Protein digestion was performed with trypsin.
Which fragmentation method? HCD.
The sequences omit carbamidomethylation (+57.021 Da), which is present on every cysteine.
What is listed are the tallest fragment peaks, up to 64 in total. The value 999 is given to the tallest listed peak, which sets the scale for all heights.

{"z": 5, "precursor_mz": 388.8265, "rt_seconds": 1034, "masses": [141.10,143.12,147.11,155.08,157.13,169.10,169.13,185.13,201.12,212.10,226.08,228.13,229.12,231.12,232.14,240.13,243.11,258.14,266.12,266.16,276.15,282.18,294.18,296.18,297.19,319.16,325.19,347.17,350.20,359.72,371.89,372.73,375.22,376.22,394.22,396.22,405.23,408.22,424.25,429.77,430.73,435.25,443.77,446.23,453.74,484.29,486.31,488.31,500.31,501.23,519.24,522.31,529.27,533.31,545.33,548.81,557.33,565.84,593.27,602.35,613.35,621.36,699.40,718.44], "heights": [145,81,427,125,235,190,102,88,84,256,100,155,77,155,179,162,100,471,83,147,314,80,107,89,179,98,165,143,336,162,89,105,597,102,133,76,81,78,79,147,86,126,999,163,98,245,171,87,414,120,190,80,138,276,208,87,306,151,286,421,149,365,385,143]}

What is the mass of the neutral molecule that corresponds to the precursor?
Mass (neutral) 1939.096 Da, computed as (m/z − 1.00728) × 5.

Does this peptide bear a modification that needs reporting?
No, none.

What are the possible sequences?
KHQKPVPALNQPGGIVEK [secure, 99%]

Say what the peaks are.
141.10 (PA-CO internal); 147.11 (y1); 155.08 (PG internal); 157.13 (AL-CO internal); 169.10 (PA internal); 185.13 (AL internal); 201.12 (VE-CO internal); 212.10 (PGG internal); 228.13 (LN internal); 229.12 (VE internal); 243.11 (NQ internal); 258.14 (y2-H2O); 266.12 (HQ internal); 266.16 (b2); 276.15 (y2); 282.18 (PAL internal); 294.18 (PVP internal); 296.18 (b8+++); 325.19 (PGGI internal); 350.20 (y7++); 359.72 (b6++); 371.89 (b10+++); 375.22 (y3); 394.22 (b3); 396.22 (PALN internal); 405.23 (y8-H2O++); 424.25 (PGGIV internal); 435.25 (b8-NH3++); 443.77 (b8++); 488.31 (y4); 500.31 (b9++); 522.31 (b4); 545.33 (y5); 548.81 (b10-NH3++); 557.33 (b10++); 602.35 (y6); 621.36 (b11++); 699.40 (y7); 718.44 (b6)

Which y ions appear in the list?
y1, y2, y3, y4, y5, y6 and y7.

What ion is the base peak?
At m/z 443.77: b8++, corresponding to the first 8 residues (KHQKPVPA), charge 2+.

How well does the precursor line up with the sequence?
Using the theoretical m/z of 388.8273, one obtains an error of -2.2 ppm.

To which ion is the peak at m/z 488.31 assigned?
Ion: y4. m/z: 488.31. Corresponds to the last 4 residues (IVEK), charge 1+.